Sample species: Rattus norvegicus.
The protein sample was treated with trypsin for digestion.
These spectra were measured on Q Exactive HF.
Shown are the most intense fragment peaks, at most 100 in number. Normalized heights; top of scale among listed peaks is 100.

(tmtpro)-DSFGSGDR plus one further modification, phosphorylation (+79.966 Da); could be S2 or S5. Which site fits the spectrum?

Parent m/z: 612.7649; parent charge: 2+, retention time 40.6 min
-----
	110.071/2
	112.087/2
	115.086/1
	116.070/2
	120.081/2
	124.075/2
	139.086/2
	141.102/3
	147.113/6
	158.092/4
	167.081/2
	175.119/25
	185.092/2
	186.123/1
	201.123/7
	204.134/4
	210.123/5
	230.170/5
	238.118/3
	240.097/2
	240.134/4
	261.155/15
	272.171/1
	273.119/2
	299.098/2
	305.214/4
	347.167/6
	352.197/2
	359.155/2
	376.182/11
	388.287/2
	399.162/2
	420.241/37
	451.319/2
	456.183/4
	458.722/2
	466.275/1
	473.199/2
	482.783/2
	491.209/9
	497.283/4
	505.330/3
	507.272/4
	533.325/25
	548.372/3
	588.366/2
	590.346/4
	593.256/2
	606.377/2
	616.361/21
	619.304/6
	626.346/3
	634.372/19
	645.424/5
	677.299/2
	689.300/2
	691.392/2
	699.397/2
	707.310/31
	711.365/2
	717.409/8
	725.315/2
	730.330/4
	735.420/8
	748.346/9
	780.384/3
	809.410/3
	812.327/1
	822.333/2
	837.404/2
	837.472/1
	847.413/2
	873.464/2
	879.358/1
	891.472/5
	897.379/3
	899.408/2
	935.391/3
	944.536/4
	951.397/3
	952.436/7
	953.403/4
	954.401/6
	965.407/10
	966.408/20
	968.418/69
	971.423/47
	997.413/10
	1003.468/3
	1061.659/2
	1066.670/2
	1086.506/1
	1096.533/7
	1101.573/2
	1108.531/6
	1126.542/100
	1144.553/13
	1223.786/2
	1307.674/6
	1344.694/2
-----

The modification is assigned to S5: (tmtpro)-DSFGS(ph)GDR. The assignment to S5 agrees with b2 at 507.272 and b4 at 711.365, while the assignment to S2 does not.

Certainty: 0.99
Assignments:
112.09,imm R-NH3
120.08,imm F
158.09,y1-NH3
175.12,y1
273.12,y2-NH3
305.21,cleaved tag
347.17,y3
420.24,b1
507.27,b2
626.35,a3
707.31,y7-H3PO4
711.37,b4
780.38,b5-H3PO4
837.40,b6-H3PO4
952.44,b7-H3PO4